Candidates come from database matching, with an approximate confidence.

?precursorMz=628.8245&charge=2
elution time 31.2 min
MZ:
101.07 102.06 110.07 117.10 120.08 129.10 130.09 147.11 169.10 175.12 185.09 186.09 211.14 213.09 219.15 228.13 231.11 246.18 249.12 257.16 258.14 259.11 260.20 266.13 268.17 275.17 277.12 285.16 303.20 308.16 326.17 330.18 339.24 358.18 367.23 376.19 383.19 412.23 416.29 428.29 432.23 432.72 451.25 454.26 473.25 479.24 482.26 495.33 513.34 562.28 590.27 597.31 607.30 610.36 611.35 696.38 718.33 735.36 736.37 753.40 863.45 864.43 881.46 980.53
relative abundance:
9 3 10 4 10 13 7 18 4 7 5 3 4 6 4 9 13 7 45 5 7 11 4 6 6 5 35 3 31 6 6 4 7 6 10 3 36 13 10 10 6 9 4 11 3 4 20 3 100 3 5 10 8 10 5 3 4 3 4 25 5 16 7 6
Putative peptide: EFVQGVNAHQK (0.99)
PTMs: none
Error: +2.8 ppm
Matched intensity: 45%
Source protein: SH3 domain-containing protein (CELE_F49E2.2, A6ZJ46)
Taxon: Caenorhabditis elegans
Measured neutral mass: 1255.634 Da
Peak identities: 101.07: Imm-Q, 102.06: a1, 110.07: Imm-H, 120.08: Imm-F, 129.10: y1-H2O, 130.09: y1-NH3, 147.11: y1, 186.09: int(QG), 228.13: int(VQ), 249.12: a2, 257.16: y2-H2O, 258.14: y2-NH3, 259.11: b2-H2O, 266.13: int(HQ), 275.17: y2, 277.12: b2, 285.16: int(VQG), 358.18: b3-H2O, 376.19: b3, 412.23: y3, 432.23: int(FVQG), 432.72: y8-NH3++, 597.31: y5, 696.38: y6, 736.37: y7-NH3, 753.40: y7, 864.43: y8-NH3, 881.46: y8, 980.53: y9

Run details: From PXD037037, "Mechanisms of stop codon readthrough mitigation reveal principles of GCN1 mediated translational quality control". Species listed for the study: Caenorhabditis elegans and Homo sapiens. Peptides were generated by digestion with trypsin. The peptide ions were fragmented by HCD; the mass spectrometer was Q Exactive HF.